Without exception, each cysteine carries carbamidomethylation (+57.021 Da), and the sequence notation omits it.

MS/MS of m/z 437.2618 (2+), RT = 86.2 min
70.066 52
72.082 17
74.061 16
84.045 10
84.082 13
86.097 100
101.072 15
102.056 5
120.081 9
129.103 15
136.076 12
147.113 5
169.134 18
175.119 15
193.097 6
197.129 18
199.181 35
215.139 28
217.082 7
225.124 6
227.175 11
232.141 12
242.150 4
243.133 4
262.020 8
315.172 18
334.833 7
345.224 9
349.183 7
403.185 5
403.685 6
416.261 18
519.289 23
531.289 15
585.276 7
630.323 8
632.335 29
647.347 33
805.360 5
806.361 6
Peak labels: 86.097 = Imm-L/I, 199.181 = a2, 647.347 = y6, 519.289 = y5, 315.172 = y6-H2O(2+), 175.119 = y1, 101.072 = Imm-Q, 227.175 = b2, 84.045 = Imm-Q-NH3, 630.323 = y6-NH3, 349.183 = y3
Likeliest peptide: LLQGLSSR
Match confidence: 0.98
Modified residues: none
Molecular formula: C37H68N12O12
Calculated mass: 872.5080 Da
Matched intensity: 43%
Cleavages seen: 4 of 7
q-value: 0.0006
Neutral mass: 872.509 Da

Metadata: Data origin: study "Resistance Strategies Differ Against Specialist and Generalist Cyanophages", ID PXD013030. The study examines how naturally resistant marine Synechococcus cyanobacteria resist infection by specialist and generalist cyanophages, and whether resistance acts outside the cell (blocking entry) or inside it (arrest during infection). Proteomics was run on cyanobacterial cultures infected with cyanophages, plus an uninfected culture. The sample: organism: Synechococcus; treatment: cyanophage infection. Digestion enzyme: trypsin. Acquisition: HCD on Q Exactive.